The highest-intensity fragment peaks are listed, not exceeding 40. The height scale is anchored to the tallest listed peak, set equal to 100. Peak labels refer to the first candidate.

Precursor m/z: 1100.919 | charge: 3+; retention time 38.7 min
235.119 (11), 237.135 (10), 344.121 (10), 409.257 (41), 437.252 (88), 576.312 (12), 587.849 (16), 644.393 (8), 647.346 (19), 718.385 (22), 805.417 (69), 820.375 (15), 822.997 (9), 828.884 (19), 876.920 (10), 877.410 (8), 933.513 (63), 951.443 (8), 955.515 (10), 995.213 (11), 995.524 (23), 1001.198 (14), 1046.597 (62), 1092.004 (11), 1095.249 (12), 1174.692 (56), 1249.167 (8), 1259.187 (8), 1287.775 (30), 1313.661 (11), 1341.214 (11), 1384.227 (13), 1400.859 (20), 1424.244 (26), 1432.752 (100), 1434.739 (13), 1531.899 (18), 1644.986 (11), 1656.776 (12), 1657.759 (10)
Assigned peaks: internal HP (235.119) | internal VH (237.135) | internal NND (344.121) | a4+ (409.257) | b4+ (437.252) | y5+ (576.312) | y11++ (587.849) | y12++ (644.393) | y6+ (647.346) | y7+ (718.385) | y8+ (805.417) | b15-NH3++ (820.375) | y15++ (822.997) | b15++ (828.884) | b16-NH3++ (876.920) | y9+ (933.513) | y10+ (1046.597) | precursor-NH3+++ (1095.249) | y11+ (1174.692) | y23++ (1259.187) | y12+ (1287.775) | b12+ (1313.661) | y25++ (1384.227) | y13+ (1400.859) | y26-NH3++ (1424.244) | y26++ (1432.752) | y14+ (1531.899) | y15+ (1644.986) | b15+ (1656.776)
Best hit: SIVHPSYNSNTLNNDIMLIKLKSAASLNSR, probability 99%
Formula: C142H238N42O46S; Calculated monoisotopic mass: 3299.7296 Da; Backbone bonds with an ion: 15 of 29; Precursor neutral mass: 3299.735 Da; Order not fixed by the main ion series: S1-H4, S6-Y7, N8-L12, N13-D15, S26-R30

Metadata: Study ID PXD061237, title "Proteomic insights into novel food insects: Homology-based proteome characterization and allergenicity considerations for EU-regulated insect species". Protein cleavage by trypsin. Recorded on Q Exactive HF.